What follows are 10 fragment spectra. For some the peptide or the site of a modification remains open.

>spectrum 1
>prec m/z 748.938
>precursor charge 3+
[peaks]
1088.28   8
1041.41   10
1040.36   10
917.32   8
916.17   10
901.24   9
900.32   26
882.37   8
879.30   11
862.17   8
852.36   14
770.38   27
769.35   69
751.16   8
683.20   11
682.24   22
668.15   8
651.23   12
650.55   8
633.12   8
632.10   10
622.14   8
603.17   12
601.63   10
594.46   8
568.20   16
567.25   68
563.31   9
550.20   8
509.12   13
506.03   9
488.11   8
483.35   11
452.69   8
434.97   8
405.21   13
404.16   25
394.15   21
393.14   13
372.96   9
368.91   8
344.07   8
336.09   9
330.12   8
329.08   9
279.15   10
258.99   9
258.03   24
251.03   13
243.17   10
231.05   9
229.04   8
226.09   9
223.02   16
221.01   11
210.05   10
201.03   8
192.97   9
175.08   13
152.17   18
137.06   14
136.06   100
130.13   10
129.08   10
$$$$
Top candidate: unidentified

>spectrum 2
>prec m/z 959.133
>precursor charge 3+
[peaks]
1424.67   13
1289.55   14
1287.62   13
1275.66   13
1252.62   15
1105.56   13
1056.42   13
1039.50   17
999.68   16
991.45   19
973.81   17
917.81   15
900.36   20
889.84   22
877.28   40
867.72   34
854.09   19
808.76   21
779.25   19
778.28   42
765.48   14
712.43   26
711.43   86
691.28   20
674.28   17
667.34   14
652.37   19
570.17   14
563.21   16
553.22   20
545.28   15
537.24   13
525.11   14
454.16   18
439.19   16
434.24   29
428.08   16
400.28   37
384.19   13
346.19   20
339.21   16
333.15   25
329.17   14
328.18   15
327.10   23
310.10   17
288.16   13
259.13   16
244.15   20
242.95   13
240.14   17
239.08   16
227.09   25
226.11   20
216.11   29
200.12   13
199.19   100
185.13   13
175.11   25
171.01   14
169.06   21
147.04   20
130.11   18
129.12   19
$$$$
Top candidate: no reliable match

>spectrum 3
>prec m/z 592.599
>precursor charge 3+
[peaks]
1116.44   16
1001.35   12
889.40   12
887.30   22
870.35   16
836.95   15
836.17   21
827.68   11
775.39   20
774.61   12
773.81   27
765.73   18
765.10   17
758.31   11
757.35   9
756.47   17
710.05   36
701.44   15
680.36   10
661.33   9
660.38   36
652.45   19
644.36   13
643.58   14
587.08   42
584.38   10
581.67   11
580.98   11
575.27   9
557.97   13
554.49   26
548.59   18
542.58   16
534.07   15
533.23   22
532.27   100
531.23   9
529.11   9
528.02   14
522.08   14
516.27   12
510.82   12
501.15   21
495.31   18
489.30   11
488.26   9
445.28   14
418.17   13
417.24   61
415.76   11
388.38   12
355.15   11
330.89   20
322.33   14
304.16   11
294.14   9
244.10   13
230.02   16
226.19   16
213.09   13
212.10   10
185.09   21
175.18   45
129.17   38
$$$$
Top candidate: DNQDREENDKDLER, probability 0.90
Calculated mass: 1774.7718 Da
Marked peaks: 175.18 y1+ +R | 304.16 y2+ +E | 417.24 y3+ +L | 532.27 y4+ +D | 660.38 y5+ +K | 330.89 y5++ | 775.39 y6+ +D | 388.38 y6++ | 889.40 y7+ +N | 445.28 y7++ | 652.45 y10++ +REE | 710.05 y11++ +D | 773.81 y12++ +Q | 230.02 b2+ +DN | 758.31 b6+ | 887.30 b7+ +E | 1001.35 b8+ +N | 501.15 b8++ | 1116.44 b9+ +D | 680.36 b11++ +KD | 212.10 b2-H2O+ | 213.09 b2-NH3+ | 418.17 y3+ 13C | 533.23 y4+ 13C | 661.33 y5+ 13C

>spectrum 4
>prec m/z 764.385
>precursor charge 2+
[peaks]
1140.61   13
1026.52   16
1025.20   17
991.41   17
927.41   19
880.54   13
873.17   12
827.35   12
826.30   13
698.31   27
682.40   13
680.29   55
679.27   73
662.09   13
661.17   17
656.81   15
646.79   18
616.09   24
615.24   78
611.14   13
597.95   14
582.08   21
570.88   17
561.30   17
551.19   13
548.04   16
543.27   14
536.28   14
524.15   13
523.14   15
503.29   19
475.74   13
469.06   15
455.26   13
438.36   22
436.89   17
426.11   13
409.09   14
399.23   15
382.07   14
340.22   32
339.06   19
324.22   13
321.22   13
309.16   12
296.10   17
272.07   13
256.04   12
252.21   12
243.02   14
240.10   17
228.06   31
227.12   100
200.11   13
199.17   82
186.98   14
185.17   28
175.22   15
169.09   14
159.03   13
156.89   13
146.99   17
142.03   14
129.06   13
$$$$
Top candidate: ILIVTQT[Phospho]PPYM[Oxidation]R, probability 0.70; ILIVT[Phospho]QTPPYM[Oxidation]R, probability 0.25
Source protein: La-related protein 1 (Larp1, Q6ZQ58)
Marked peaks (top candidate): 175.22 y1+ +R | 582.08 y4+ +PYM[Oxidation] | 679.27 y5+ +P | 227.12 b2+ +IL | 340.22 b3+ +I | 661.17 y5-H2O+ | 991.41 y8-H3PO4+ | 1026.52 b9-NH3+ | 199.17 a2+

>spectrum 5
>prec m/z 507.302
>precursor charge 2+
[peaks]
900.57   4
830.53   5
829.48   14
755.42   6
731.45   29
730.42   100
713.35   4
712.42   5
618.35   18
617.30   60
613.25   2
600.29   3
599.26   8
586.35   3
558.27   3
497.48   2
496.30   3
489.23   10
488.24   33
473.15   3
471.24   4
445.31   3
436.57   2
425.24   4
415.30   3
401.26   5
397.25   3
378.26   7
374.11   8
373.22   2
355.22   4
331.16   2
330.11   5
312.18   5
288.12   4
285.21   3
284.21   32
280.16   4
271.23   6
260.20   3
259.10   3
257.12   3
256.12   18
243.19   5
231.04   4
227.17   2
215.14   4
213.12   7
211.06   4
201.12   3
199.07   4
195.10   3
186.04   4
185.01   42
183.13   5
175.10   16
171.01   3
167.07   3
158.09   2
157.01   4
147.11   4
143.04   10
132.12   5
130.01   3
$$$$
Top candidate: unassigned

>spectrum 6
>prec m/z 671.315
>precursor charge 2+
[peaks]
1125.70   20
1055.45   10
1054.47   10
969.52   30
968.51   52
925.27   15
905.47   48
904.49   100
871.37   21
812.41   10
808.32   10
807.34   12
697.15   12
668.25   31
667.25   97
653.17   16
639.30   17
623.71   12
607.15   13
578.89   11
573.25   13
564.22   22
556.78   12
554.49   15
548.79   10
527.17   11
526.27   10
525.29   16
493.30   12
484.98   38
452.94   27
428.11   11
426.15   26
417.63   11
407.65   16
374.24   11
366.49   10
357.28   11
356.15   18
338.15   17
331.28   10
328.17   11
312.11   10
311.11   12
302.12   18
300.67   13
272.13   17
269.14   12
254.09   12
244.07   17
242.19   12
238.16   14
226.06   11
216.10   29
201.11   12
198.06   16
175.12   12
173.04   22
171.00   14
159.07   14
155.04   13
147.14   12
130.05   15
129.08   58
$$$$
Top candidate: GSAGTPGM[Oxidation]PGSPGPR, probability 0.99
Calculated mass: 1340.6143 Da | Source protein: Collagen alpha-1(IV) chain (Col4a1, P02463)
Marked peaks: 175.12 y1+ +R | 272.13 y2+ +P | 426.15 y4+ +PG | 667.25 y7+ +PGS | 407.65 y8++ +M[Oxidation] | 871.37 y9+ +G | 968.51 y10+ +P | 484.98 y10++ | 216.10 b3+ +GSA | 374.24 b5+ +GT | 254.09 y2-H2O+ | 311.11 y3-H2O+ | 198.06 b3-H2O+ | 356.15 b5-H2O+ | 668.25 y7+ 13C | 969.52 y10+ 13C

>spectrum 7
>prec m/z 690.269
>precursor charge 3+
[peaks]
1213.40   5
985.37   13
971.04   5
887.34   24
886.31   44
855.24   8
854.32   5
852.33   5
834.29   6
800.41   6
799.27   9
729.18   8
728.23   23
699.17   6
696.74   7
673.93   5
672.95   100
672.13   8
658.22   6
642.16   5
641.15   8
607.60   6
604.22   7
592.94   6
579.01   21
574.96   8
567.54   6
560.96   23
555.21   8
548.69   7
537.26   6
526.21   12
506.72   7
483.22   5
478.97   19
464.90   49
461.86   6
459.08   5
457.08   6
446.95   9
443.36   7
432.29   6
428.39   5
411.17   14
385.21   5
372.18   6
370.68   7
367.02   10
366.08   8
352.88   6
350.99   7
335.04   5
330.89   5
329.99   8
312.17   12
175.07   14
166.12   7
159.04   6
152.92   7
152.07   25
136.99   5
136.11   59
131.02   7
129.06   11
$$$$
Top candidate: SSSM[Oxidation]S[Phospho]S[Phospho]IDLVSASDDVHR, probability 0.15; SSS[Phospho]M[Oxidation]S[Phospho]SIDLVSASDDVHR, probability 0.10; SS[Phospho]SM[Oxidation]S[Phospho]SIDLVSASDDVHR, probability 0.10; SSS[Phospho]M[Oxidation]SS[Phospho]IDLVSASDDVHR, probability 0.10
Marked peaks (top candidate): 175.07 y1+ +R | 312.17 y2+ +H | 411.17 y3+ +V | 526.21 y4+ +D | 641.15 y5+ +D | 728.23 y6+ +S | 799.27 y7+ +A | 886.31 y8+ +S | 985.37 y9+ +V | 367.02 y10+++ +L | 1213.40 y11+ +D | 971.04 b8+ | 855.24 y15-H3PO4++ | 729.18 y6+ 13C | 800.41 y7+ 13C | 887.34 y8+ 13C

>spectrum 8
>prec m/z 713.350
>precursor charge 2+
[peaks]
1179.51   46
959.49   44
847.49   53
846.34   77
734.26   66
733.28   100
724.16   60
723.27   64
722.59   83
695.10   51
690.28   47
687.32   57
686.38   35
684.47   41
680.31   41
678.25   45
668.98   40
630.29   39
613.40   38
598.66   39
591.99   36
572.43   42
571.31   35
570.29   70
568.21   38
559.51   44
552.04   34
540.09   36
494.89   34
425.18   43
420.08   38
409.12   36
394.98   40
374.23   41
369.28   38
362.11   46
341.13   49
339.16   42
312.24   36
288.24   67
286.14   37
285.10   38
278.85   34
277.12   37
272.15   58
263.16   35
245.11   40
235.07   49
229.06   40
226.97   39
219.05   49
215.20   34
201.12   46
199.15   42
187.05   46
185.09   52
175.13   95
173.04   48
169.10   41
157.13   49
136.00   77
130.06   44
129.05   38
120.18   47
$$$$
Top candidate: unknown

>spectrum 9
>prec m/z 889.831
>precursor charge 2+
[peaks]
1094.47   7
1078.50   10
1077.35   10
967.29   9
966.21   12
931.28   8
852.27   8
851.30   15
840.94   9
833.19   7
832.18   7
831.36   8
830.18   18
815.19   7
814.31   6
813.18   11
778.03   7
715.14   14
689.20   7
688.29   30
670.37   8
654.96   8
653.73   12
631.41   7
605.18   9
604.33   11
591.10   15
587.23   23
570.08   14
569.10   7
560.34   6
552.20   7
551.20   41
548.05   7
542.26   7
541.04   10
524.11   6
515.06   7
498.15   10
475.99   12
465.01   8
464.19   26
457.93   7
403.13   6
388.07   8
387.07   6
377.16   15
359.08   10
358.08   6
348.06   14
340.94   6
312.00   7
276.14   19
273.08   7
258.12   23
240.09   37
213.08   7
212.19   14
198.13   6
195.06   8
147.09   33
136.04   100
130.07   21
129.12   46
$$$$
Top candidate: [Gln->pyro-Glu]-QQYS[Phospho]DQDYHSSTEK, probability 0.99
Calculated mass: 1777.6469 Da | Source protein: Tight junction protein 2 (Tjp2, Q9Z0U1)
Marked peaks: 147.09 y1+ +K | 276.14 y2+ +E | 377.16 y3+ +T | 464.19 y4+ +S | 551.20 y5+ +S | 688.29 y6+ +H | 851.30 y7+ +Y | 1094.47 y9+ +QD | 240.09 b2+ +[Gln->pyro-Glu]-QQ | 403.13 b3+ +Y | 570.08 b4+ +S[Phospho] | 813.18 b6+ +DQ | 129.12 y1-H2O+ | 258.12 y2-H2O+ | 359.08 y3-H2O+ | 670.37 y6-H2O+ | 587.23 b5-H3PO4+ | 715.14 b6-H3PO4+ | 830.18 b7-H3PO4+ | 212.19 a2+ | 840.94 precursor-H3PO4++ | 136.04 imm(Y) | 465.01 y4+ 13C | 689.20 y6+ 13C | 814.31 b6+ 13C | 831.36 b7-H3PO4+ 13C | 852.27 y7+ 13C

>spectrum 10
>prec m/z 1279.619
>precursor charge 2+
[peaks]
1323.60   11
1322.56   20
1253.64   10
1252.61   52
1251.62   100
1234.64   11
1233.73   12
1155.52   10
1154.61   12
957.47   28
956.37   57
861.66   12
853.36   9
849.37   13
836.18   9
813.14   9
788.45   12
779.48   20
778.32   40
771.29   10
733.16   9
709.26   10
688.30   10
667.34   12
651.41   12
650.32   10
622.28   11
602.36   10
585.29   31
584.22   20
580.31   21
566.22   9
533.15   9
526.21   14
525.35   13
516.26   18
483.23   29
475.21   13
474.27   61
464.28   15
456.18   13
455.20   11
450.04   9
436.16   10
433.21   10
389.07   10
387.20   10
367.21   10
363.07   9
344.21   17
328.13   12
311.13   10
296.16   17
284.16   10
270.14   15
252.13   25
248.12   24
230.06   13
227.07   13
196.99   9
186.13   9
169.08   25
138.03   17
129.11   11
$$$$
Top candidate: not identified

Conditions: The biological source of the sample is Mus musculus. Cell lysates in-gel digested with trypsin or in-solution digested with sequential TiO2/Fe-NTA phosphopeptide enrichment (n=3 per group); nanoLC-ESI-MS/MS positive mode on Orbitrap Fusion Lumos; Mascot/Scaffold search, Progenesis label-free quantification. Instrument of acquisition: Orbitrap Fusion Lumos. Fragment masses are of low resolution, good to about 0.5 m/z.